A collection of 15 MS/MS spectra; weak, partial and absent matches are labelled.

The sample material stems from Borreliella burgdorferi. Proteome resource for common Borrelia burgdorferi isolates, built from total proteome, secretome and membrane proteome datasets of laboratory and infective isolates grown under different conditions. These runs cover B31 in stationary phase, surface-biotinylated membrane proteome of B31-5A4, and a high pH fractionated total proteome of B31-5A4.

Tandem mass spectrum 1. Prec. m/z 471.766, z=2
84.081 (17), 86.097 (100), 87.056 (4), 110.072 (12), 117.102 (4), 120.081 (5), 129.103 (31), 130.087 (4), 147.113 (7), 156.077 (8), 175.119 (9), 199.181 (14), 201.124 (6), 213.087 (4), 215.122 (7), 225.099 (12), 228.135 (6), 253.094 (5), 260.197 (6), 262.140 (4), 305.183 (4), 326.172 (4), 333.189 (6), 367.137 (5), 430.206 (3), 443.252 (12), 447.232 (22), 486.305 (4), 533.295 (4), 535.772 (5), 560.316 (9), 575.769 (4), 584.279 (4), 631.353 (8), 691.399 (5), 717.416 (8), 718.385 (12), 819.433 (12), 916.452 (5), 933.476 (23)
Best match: unknown

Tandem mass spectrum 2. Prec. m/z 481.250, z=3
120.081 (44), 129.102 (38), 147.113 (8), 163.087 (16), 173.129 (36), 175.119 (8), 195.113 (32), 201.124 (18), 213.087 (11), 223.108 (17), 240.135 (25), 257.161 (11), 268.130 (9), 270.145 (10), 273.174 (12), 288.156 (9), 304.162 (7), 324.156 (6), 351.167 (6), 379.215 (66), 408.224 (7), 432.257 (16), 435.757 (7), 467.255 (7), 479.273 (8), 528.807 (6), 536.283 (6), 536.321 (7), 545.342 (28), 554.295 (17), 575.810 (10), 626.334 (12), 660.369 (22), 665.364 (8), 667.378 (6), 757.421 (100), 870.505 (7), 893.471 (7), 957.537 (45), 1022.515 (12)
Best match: (ac)-FTKEDLEKNFK isolated at M+1
Reliability: 99%
Close rivals: n/a
Calculated mass: 1439.7296 Da
Labelled peaks: 120.081 -> imm(F), 129.102 -> y1-H2O, 1022.515 -> y8, 626.334 -> y10^2, 575.810 -> y9^2, 147.113 -> y1, 665.364 -> y5, 893.471 -> y7, 408.224 -> y3, 536.321 -> y4

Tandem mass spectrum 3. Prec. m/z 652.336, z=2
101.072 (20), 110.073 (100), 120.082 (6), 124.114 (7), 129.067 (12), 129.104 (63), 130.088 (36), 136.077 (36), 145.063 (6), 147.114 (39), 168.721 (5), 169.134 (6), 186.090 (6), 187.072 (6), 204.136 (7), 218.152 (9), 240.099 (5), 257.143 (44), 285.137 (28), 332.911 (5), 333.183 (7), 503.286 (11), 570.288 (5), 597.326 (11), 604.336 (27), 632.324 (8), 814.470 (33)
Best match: no confident match

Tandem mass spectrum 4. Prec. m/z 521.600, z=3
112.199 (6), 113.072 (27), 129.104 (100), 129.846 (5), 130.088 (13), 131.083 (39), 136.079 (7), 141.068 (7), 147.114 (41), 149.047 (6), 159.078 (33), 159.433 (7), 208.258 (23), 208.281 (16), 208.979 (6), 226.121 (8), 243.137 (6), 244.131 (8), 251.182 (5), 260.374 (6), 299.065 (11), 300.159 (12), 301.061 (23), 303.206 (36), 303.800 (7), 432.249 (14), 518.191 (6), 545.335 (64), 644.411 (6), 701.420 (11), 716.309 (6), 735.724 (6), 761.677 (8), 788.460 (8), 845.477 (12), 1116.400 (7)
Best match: GTSDKNN(deam)GSGVLEGVK
Reliability: 60%
Close rivals: GTSDKNNGSGVLEGVK isolated at M+1 [25%]; GTSDKN(deam)NGSGVLEGVK [15%]
Species: Borreliella burgdorferi
Labelled peaks (best match): 129.104 -> y1-H2O, 545.335 -> y5, 147.114 -> y1, 131.083 -> a2, 303.206 -> y3, 159.078 -> b2, 432.249 -> y4, 130.088 -> y1-NH3, 300.159 -> int. LEG, 845.477 -> y9, 701.420 -> y7, 788.460 -> y8, 244.131 -> int. DK, 141.068 -> b2-H2O, 644.411 -> y6, 243.137 -> int. LE

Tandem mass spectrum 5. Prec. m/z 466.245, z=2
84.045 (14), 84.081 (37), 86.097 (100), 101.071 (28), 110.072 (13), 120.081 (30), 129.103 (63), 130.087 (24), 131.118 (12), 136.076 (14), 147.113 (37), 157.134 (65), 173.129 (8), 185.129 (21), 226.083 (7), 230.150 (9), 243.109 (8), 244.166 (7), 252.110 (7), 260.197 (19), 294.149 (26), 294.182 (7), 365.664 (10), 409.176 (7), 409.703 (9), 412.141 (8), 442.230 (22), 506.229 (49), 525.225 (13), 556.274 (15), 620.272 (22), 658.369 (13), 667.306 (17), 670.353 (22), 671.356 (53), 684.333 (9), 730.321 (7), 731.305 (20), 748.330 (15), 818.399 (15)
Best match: IC(cam)HNLFK
Reliability: 99%
Close rivals: n/a
Calculated mass: 930.4746 Da
Labelled peaks: 86.097 -> imm(L/I), 129.103 -> y1-H2O, 147.113 -> y1, 84.081 -> imm(K-NH3), 120.081 -> imm(F), 130.087 -> y1-NH3, 818.399 -> y6, 658.369 -> y5, 110.072 -> imm(H), 525.225 -> b4, 409.703 -> y6^2, 412.141 -> int. C(cam)HN, 294.182 -> y2

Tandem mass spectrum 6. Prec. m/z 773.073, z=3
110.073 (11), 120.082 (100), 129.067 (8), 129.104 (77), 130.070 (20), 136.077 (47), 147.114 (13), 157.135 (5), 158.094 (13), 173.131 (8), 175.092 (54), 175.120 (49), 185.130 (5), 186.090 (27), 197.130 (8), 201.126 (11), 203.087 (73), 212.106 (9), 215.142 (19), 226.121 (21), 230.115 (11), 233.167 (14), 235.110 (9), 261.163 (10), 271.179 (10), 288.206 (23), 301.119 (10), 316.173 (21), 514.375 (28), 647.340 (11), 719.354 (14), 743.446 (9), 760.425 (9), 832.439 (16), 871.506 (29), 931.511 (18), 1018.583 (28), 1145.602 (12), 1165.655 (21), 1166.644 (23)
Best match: no confident match

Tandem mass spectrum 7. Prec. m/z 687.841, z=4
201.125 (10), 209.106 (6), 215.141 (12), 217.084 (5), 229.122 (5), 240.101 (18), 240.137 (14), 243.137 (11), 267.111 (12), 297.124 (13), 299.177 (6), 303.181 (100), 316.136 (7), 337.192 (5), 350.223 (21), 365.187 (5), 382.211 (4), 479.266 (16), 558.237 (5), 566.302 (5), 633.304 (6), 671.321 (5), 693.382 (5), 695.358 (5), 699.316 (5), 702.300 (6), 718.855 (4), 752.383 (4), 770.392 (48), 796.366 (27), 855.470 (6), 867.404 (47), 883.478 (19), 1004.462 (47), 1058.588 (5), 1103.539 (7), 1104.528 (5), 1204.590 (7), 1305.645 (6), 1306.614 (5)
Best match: no peptide assigned

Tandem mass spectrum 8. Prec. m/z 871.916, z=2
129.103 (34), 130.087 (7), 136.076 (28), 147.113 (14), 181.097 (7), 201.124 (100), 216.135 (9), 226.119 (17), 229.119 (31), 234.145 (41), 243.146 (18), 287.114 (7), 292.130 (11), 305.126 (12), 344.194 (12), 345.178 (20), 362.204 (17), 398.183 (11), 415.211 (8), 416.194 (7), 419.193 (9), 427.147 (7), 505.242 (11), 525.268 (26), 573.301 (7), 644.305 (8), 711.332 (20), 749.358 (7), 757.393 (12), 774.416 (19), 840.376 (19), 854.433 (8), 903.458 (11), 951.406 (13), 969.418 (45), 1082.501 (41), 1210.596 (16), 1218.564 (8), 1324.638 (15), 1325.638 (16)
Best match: unknown

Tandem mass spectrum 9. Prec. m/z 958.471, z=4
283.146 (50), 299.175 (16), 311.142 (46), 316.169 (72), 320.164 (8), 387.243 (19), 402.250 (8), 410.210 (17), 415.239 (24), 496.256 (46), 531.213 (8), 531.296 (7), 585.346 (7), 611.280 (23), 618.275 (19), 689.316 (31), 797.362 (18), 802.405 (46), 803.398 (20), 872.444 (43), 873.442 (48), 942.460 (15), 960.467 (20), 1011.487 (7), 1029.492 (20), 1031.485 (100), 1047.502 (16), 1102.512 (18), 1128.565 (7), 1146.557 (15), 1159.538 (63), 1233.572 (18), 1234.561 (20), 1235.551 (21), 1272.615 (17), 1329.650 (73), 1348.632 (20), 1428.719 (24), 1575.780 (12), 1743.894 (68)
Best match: no reliable match

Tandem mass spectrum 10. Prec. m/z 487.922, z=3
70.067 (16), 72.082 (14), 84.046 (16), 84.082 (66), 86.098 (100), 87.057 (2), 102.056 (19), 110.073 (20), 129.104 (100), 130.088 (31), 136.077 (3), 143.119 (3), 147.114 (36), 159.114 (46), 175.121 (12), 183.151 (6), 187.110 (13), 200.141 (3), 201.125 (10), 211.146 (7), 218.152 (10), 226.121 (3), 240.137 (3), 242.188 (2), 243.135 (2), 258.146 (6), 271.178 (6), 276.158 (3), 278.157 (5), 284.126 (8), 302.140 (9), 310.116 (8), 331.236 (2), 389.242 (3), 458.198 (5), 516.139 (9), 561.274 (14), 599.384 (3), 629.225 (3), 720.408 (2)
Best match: no reliable match

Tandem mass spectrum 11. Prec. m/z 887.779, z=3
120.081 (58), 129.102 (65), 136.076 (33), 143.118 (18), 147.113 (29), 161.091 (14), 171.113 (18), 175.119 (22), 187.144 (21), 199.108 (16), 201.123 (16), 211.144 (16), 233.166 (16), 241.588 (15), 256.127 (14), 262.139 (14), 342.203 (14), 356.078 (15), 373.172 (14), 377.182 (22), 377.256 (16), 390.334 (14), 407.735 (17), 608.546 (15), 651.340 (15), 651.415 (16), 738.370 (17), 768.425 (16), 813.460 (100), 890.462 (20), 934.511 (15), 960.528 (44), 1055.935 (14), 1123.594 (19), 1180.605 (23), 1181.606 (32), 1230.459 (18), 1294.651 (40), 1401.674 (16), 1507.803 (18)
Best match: none found

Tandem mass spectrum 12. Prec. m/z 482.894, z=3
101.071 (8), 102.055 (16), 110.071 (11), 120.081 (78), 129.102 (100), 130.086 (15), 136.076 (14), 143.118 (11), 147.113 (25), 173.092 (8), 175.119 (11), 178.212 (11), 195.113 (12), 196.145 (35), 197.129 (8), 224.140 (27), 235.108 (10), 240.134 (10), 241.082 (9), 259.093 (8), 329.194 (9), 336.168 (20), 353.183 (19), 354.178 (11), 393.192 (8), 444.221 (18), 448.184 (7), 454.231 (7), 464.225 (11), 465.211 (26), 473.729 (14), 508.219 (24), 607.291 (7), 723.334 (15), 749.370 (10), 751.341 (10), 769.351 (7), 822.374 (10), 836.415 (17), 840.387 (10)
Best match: not identified

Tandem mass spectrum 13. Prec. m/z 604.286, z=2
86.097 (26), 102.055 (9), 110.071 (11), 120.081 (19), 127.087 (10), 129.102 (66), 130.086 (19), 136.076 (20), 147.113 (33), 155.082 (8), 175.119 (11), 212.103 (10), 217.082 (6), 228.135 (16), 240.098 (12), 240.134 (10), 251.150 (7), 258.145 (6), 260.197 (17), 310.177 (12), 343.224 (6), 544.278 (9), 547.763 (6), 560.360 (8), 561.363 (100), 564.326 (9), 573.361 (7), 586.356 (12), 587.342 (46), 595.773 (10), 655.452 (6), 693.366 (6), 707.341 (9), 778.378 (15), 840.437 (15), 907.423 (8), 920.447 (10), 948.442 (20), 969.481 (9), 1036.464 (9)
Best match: none found

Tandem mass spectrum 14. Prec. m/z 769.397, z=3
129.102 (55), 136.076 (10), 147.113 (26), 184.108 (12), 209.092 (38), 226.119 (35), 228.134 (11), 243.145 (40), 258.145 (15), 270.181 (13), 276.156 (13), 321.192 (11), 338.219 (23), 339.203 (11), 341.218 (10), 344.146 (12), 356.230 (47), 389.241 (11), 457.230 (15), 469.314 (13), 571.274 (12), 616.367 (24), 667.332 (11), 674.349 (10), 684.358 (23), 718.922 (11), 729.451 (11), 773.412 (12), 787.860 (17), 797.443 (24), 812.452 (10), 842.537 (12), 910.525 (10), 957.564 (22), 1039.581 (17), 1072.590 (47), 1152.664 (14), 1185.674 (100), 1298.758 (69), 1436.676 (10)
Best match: unassigned

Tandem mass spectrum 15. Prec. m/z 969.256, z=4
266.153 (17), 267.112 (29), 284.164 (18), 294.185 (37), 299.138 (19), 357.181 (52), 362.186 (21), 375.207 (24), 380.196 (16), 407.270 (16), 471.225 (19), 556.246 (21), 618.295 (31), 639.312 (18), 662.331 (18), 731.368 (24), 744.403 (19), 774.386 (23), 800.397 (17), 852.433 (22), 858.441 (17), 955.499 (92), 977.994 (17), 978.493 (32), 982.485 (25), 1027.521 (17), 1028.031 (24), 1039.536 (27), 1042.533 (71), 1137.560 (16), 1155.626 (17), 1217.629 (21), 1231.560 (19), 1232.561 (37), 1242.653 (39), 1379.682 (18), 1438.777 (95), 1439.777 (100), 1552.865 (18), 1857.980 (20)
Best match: unassigned